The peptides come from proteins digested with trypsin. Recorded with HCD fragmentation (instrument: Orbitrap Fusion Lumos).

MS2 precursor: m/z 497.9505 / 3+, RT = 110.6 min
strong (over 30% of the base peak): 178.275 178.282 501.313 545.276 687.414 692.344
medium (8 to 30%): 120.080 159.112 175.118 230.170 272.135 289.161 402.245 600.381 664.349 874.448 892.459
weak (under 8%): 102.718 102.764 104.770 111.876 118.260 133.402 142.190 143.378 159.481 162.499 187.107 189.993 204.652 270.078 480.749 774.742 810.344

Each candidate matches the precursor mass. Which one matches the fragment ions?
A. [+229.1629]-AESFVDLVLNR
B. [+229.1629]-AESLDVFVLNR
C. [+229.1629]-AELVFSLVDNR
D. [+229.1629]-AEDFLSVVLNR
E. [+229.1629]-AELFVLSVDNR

D, that is, [+229.1629]-AEDFLSVVLNR. In terms of matched b and y ions, the counts are 5 for A, 4 for B, 2 for C, 9 for D and 2 for E.

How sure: almost certain, 99%
Ions assigned:
120.080,immonium F
159.112,internal SV-CO
175.118,y1+
187.107,internal SV
230.170,whole tag
272.135,y2-NH3+
289.161,y2+
402.245,y3+
501.313,y4+
545.276,b3+
600.381,y5+
664.349,a4+
687.414,y6+
692.344,b4+
874.448,b6-H2O+
892.459,b6+